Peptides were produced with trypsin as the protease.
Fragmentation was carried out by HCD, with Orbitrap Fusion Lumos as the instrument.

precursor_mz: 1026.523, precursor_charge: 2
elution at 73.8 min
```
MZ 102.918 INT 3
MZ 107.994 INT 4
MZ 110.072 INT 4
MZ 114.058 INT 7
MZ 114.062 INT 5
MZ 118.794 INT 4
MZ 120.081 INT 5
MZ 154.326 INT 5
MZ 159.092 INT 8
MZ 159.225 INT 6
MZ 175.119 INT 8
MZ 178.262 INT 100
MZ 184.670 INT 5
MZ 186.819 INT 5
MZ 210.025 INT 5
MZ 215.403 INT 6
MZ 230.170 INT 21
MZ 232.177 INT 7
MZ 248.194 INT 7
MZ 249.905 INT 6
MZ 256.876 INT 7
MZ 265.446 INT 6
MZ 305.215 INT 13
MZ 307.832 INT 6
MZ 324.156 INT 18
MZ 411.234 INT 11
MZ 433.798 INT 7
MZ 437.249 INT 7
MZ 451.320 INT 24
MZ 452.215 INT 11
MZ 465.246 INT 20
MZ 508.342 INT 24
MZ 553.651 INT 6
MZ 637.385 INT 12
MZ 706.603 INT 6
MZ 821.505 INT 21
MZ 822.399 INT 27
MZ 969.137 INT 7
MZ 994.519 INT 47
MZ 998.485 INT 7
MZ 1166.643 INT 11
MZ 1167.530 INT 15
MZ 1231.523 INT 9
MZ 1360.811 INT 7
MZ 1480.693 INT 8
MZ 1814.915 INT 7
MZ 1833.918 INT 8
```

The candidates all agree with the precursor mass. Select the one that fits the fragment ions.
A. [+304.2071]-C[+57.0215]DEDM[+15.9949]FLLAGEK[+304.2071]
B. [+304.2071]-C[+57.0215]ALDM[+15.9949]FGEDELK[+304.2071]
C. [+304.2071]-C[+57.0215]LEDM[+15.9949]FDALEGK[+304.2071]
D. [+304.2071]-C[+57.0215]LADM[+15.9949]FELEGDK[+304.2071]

Option C, [+304.2071]-C[+57.0215]LEDM[+15.9949]FDALEGK[+304.2071]. Matched b and y fragment ions: 5 for A, 3 for B, 7 for C and 3 for D.

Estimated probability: 0.99
Fragment assignments:
120.081  imm(F)
305.215  cleaved tag
437.249  a1
451.320  y1
465.246  b1
508.342  y2
637.385  y3
821.505  y5
822.399  b4
994.519  prec-CH4SO 2+
1166.643  y8-CH4SO
1167.530  b7-CH4SO
1231.523  b7
1480.693  b10-CH4SO